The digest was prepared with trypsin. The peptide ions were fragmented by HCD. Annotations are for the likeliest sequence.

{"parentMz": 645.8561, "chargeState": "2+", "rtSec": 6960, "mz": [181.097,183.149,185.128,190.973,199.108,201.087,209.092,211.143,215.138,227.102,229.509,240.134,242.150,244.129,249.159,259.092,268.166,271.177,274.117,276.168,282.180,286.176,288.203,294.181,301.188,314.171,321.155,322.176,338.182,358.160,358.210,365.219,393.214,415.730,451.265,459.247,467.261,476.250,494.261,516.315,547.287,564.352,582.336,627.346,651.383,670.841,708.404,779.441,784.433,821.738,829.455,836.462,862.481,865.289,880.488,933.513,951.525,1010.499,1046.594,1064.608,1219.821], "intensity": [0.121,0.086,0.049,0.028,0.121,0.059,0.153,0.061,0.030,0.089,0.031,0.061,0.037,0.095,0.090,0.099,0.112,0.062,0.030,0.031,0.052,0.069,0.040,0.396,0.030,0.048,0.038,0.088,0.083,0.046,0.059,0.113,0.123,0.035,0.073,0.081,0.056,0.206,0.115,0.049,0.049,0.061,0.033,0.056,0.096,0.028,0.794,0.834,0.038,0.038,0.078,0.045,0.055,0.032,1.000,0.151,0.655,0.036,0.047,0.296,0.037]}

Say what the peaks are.
y2 (338.18); y3 (451.27); y4 (564.35); y5 (651.38); y6 (708.40); y7 (779.44); y8 (880.49); y9 (951.53); y10 (1064.61); b2 (227.10); y2-NH3 (321.16); y8-H2O (862.48); y9-H2O (933.51); y9-H2O 2+ (467.26); y10-H2O (1046.59); b2-H2O (209.09); b3-H2O (322.18); b4-H2O (393.21); b5-H2O (494.26); a2 (199.11); internal-PL-CO (183.15); internal-LA (185.13); internal-PL (211.14); internal-ATA (244.13); internal-LAT-H2O (268.17); internal-PLA (282.18); internal-LAT (286.18)

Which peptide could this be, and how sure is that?
EPLATAGSLLYR - 99%

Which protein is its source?
Sulfur oxidation protein SoxB (soxB, Q8KDM5), residues 423 to 434.

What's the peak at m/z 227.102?
The m/z 227.102 peak is b2, meaning the first 2 residues (EP), charge 1+.